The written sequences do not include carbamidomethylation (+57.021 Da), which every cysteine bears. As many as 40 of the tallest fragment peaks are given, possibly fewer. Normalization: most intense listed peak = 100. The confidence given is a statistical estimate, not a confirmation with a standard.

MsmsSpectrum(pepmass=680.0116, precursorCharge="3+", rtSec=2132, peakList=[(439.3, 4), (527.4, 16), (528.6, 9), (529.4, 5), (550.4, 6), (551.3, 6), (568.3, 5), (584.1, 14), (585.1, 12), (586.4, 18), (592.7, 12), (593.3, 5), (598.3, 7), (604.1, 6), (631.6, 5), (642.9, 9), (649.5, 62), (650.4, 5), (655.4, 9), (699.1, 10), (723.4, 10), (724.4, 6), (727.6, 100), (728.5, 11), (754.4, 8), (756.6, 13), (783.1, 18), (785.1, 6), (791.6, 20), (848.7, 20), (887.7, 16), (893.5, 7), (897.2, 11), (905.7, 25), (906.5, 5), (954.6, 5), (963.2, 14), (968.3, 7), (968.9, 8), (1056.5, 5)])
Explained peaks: 727.6 is y12++ | 649.5 is y10++ | 905.7 is y15++ | 848.7 is y14++ | 791.6 is y13++ or b14-H2O++ | 586.4 is y4 | 963.2 is y16++ | 592.7 is y9++ or b11-H2O++ | 723.4 is y5 | 699.1 is y11++ | 893.5 is y7 | 604.1 is y15+++ | 1056.5 is y8
Possible peptides:
1. LDNNQGVLQYGLHFTYR (confidence 99%)
Theoretical neutral mass: 2037.0068 Da
Explained intensity: 57%
Bonds covered: 10 of 16
Observed mass: 2037.013 Da

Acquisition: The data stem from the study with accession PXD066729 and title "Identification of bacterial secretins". The study identifies the proteins forming slime-secreting nozzle structures in gliding myxobacteria and cyanobacteria. Nozzle-enriched fractions from cell envelopes of Myxococcus xanthus and several filamentous cyanobacteria were purified by density gradients and analysed by mass spectrometry to identify PilQ/GspD family secretins. Conditions of this sample: material: cell envelope. Proteins were proteolysed with trypsin. Mass spectrometer LTQ Orbitrap Elite, fragmentation CID. Fragment m/z values are accurate only to about 0.5.